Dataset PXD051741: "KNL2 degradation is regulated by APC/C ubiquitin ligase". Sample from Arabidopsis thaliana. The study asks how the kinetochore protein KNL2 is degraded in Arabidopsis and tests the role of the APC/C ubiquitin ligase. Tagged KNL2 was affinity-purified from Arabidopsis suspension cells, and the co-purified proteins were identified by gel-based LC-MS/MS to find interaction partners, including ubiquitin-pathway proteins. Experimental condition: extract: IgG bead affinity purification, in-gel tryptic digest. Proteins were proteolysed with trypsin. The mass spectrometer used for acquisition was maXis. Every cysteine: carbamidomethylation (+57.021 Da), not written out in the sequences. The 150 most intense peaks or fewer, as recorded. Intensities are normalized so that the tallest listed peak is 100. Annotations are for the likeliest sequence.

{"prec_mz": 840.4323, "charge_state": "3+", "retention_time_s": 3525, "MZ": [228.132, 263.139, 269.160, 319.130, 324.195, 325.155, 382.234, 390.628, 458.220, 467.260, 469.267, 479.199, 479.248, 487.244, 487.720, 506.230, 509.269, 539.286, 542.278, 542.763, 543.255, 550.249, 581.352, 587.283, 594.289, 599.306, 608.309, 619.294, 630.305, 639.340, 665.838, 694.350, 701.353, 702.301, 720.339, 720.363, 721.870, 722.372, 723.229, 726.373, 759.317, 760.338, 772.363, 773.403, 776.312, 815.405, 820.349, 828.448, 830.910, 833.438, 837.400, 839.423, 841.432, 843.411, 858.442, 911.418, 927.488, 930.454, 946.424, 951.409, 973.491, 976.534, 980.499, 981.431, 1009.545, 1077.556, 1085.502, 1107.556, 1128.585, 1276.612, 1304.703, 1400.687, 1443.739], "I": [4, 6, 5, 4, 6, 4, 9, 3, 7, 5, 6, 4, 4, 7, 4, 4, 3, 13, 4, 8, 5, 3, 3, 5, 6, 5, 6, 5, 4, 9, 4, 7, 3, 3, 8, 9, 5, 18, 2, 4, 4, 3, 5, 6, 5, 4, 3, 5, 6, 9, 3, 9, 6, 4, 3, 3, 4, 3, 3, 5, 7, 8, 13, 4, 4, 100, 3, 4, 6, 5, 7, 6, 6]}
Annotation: {"619.294": "y7", "720.363": "y8", "833.438": "y9", "980.499": "y10", "1077.556": "y11", "539.286": "y11^2", "1304.703": "y13", "382.234": "b3", "469.267": "b4", "973.491": "b9", "639.340": "b6-H2O", "726.373": "b7-H2O", "1085.502": "b10-NH3"}
Best hit: [Delta:H(2)C(2)]-IELSSTSQTEINLPFITADASGAK
Confidence: 35%
Precursor neutral mass: 2518.275 Da